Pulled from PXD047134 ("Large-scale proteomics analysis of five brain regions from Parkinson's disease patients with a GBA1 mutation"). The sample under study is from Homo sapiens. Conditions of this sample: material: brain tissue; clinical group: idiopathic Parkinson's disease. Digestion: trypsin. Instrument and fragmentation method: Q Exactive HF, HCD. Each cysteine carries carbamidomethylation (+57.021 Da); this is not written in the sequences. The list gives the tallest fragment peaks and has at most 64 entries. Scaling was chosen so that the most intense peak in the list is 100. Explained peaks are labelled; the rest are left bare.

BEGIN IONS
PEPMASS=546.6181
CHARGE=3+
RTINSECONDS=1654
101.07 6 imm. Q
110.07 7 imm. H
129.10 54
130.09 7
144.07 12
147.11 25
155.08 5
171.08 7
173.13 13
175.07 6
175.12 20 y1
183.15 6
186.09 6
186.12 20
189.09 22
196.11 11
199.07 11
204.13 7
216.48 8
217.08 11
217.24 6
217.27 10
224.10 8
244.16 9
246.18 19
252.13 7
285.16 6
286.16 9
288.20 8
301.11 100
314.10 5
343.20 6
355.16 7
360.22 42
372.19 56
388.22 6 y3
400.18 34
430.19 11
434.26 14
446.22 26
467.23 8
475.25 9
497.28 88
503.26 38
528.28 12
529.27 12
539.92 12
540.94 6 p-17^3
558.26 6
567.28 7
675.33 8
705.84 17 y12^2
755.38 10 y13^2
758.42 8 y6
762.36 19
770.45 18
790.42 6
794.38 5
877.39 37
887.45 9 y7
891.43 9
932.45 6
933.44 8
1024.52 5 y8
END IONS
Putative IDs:
1. KVSGNQHEELQNVR (very likely, 90%)
PTMs: none
Share of listed intensity explained: 9%
Taxon: Homo sapiens
Cleavage: one end was not made by the enzyme
Order taken from the database: S3-Q6, E9-Q11, N12-V13